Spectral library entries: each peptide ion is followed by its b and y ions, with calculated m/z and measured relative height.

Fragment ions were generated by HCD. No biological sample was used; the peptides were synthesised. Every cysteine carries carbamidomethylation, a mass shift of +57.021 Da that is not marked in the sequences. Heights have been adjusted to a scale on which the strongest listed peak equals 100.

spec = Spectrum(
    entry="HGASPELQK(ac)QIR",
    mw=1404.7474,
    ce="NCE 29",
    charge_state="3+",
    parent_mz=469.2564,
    ions={579.2521: (100, "b6"), 586.3671: (86, "y4"), 714.4257: (75, "y5"), 353.1568: (58, "b4"), 416.2616: (36, "y3"), 827.5098: (26, "y6"), 175.1190: (25, "y1"), 692.3362: (20, "b7"), 288.2030: (13, "y2"), 195.0876: (8, "b2"), 820.3948: (8, "b8"), 225.6084: (7, "b5 2+"), 414.2585: (7, "y6 2+"), 266.1248: (6, "b3"), 293.6872: (6, "y4 2+"), 495.7538: (6, "b9 2+"), 290.1297: (2, "b6 2+"), 956.5524: (2, "y7")}
)

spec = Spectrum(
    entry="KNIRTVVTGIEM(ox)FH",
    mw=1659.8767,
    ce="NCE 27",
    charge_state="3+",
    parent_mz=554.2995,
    ions={156.0768: (100, "y1"), 766.8981: (85, "y13 2+"), 406.2610: (62, "b7 2+"), 749.3287: (54, "y6"), 850.3763: (54, "y7"), 579.2231: (46, "y4"), 356.7269: (31, "b6 2+"), 456.7849: (31, "b8 2+"), 303.1452: (23, "y2"), 425.6918: (23, "y7 2+"), 485.2956: (23, "b9 2+"), 709.8766: (23, "y12 2+"), 712.4464: (23, "b6"), 811.5148: (23, "b7"), 541.8376: (15, "b10 2+"), 606.3589: (15, "b11 2+"), 679.8766: (15, "b12 2+"), 692.3073: (15, "y5"), 969.5840: (15, "b9"), 450.1806: (8, "y3"), 753.4109: (8, "b13 2+"), 949.4448: (8, "y8")}
)

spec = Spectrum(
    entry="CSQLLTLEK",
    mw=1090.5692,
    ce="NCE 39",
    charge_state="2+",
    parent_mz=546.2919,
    ions={490.2871: (100, "y4"), 276.1554: (72, "y2"), 147.1128: (65, "y1"), 603.3712: (62, "y5"), 389.2395: (59, "y3"), 376.1285: (58, "b3"), 716.4553: (39, "y6"), 248.0699: (36, "b2"), 489.2126: (15, "b4"), 931.5459: (12, "y8"), 844.5139: (11, "y7"), 602.2966: (1, "b5")}
)

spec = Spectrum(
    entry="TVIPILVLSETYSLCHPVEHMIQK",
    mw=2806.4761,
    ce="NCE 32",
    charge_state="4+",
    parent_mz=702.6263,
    ions={201.1234: (100, "b2"), 979.9586: (46, "y16 2+"), 981.5186: (44, "y8"), 739.8658: (35, "y12 2+"), 1036.5006: (32, "y17 2+"), 871.9213: (29, "y14 2+"), 821.3975: (26, "y13 2+"), 637.4283: (19, "b6"), 1086.0348: (18, "y18 2+"), 1142.5769: (17, "y19 2+"), 314.2074: (14, "b3"), 736.4968: (14, "b7"), 275.1714: (13, "y2"), 936.4426: (13, "y15 2+"), 524.3442: (12, "b5"), 656.3549: (11, "y5"), 696.3497: (11, "y11 2+"), 1118.5775: (11, "y9"), 388.2554: (10, "y3"), 1278.6082: (9, "y10"), 519.2960: (8, "y4"), 639.8077: (8, "y10 2+"), 559.7924: (6, "y9 2+"), 785.3975: (6, "y6"), 491.2629: (5, "y8 2+"), 832.0992: (5, "y21 3+"), 1478.7242: (5, "y12"), 147.1128: (4, "y1"), 411.2602: (3, "b4"), 1199.1189: (3, "y20 2+"), 849.5808: (2, "b8"), 884.4658: (2, "y7"), 426.8742: (1, "y10 3+"), 547.9340: (1, "y13 3+")}
)

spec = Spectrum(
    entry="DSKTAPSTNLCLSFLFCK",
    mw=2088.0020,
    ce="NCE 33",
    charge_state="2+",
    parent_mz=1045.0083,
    ions={1586.7705: (100, "y13"), 503.2460: (95, "b5"), 307.1435: (92, "y2"), 454.2119: (75, "y3"), 432.2089: (66, "b4"), 801.3964: (53, "y6"), 1074.5111: (40, "y8"), 567.2960: (38, "y4"), 714.3643: (31, "y5"), 331.1612: (27, "b3"), 914.4804: (26, "y7"), 793.8889: (24, "y13 2+"), 1187.5951: (19, "y9"), 1657.8076: (18, "y14"), 987.4948: (16, "y17 2+"), 1301.6381: (15, "y10"), 147.1128: (13, "y1"), 943.9788: (13, "y16 2+"), 1489.7178: (12, "y12"), 829.4075: (11, "y14 2+"), 1402.6858: (9, "y11"), 1758.8553: (9, "y15"), 1015.5055: (8, "b10"), 203.0663: (5, "b2"), 1288.6201: (5, "b12"), 600.2988: (4, "b6"), 1375.6522: (4, "b13"), 687.3308: (2, "b7"), 688.3297: (2, "b13 2+"), 818.4060: (2, "b15 2+"), 902.4214: (2, "b9"), 588.2717: (1, "b11 2+")}
)

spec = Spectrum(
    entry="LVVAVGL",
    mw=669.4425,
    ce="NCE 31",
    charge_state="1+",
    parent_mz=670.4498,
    ions={383.2653: (100, "b4"), 312.2282: (34, "b3"), 482.3337: (25, "b5"), 213.1598: (19, "b2"), 288.1918: (9, "y3"), 359.2289: (8, "y4"), 458.2973: (7, "y5"), 189.1234: (6, "y2"), 539.3552: (6, "b6")}
)